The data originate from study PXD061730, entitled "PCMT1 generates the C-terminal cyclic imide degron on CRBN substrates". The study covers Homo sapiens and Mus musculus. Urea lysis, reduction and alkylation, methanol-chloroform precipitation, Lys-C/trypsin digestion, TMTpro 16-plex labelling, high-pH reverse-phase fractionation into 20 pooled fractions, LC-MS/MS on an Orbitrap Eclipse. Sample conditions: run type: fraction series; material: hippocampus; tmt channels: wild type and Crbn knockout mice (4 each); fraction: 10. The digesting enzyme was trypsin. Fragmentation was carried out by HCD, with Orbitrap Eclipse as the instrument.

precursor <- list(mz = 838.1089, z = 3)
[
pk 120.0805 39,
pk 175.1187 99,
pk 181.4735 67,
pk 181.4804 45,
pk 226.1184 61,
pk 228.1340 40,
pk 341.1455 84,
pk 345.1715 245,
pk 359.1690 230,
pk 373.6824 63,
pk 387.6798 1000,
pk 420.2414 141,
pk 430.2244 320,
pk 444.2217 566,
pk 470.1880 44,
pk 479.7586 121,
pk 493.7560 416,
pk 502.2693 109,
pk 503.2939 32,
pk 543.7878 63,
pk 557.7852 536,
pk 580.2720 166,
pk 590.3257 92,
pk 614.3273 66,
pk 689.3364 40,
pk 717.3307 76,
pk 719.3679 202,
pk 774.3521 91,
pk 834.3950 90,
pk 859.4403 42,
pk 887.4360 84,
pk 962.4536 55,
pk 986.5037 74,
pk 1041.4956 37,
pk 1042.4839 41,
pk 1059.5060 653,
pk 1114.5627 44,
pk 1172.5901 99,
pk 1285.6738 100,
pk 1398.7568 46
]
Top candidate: [TMTpro]-DC[Carbamidomethyl]HGLVQILIPQDESAASVR [firm, 99%]
Formula: C101[13C]7H179N29[15N]2O35S
Monoisotopic mass: 2511.3076 Da
Intensity explained: 83%
Cleavages seen: 16 of 19
Source protein: Aspartate--tRNA ligase, mitochondrial (Dars2, Q8BIP0)
Location: 84-103
Identified fragments: y1+ at 175.12; y5+ at 503.29; y6+ at 590.33; y7+ at 719.37; y8+ at 834.40; y9+ at 962.45; y10+ at 1059.51; y11+ at 1172.59; y12+ at 1285.67; y13+ at 1398.76; b1+ at 420.24; b2+ at 580.27; b3+ at 717.33; b3++ at 359.17; b4+ at 774.35; b4++ at 387.68; b5+ at 887.44; b5++ at 444.22; b6+ at 986.50; b6++ at 493.76; b7+ at 1114.56; b7++ at 557.79; b8++ at 614.33; y10-H2O+ at 1041.50; y10-NH3+ at 1042.48; a3+ at 689.34; a5+ at 859.44; internal-PQ at 226.12; internal-VQ at 228.13; internal-PQD at 341.15; internal-PQDE at 470.19